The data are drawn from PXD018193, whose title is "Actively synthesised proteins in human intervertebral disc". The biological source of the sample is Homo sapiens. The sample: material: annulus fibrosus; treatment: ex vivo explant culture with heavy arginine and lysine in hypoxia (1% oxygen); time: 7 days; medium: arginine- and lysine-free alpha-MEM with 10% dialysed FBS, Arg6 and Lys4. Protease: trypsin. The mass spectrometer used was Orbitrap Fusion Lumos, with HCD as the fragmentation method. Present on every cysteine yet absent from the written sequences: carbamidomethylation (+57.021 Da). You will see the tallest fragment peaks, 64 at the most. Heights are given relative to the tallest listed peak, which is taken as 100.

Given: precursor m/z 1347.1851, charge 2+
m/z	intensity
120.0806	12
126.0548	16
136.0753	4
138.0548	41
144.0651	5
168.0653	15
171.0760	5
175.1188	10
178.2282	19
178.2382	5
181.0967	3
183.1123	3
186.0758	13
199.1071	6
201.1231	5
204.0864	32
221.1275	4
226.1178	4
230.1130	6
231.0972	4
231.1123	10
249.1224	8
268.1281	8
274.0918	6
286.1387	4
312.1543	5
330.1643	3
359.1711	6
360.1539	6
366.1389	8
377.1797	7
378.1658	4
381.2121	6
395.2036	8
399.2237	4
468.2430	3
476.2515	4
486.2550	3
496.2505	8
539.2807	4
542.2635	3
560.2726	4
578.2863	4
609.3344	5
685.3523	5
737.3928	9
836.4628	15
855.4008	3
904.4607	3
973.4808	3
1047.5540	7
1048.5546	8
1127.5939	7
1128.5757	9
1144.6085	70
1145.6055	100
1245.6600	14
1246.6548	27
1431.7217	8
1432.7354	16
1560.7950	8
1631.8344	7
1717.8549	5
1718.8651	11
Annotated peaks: 120.0806 F immonium | 136.0753 Y immonium | 175.1188 y1 | 181.0967 int(TP-H2O) | 183.1123 int(VT-H2O) | 199.1071 int(TP) | 201.1231 int(VT) | 221.1275 a2 | 230.1130 int(TQ) | 231.1123 b2-H2O | 249.1224 b2 | 268.1281 int(PTS-H2O) | 286.1387 int(PTS) | 312.1543 int(PN[+0.9840]V) | 359.1711 b3-H2O | 360.1539 b3-NH3 | 377.1797 b3 | 395.2036 y3 | 399.2237 int(VTPT) | 476.2515 b4 | 486.2550 int(PTSLS) | 496.2505 y4 | 560.2726 b5-NH3 | 609.3344 y5 | 737.3928 y6 | 836.4628 y7 | 1048.5546 y9 | 1127.5939 y10-H2O | 1128.5757 y10-NH3 | 1145.6055 y10 | 1246.6548 y11 | 1432.7354 y12 | 1560.7950 y13 | 1631.8344 y14 | 1718.8651 y15
Peptide candidates: {"FTQVTPTSLSAQWTPPN[+0.9840]VQLTGYR": "90%", "FTQVTPTSLSAQ[+0.9840]WTPPNVQLTGYR": "5%"}
Positional isomers that this scan does not fully resolve.
Modified residues: deamidation on N17; Chemical formula: C122H185N31O38; Theoretical neutral mass: 2692.3497 Da; Precursor error: +2.2 ppm; Bonds covered: 16 of 23; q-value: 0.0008; From protein: Fibronectin (FN1, P02751); Protein's organism: Homo sapiens; Order not fixed by the main ion series: F1-T2, T5-L9, P16-N17, G22-Y23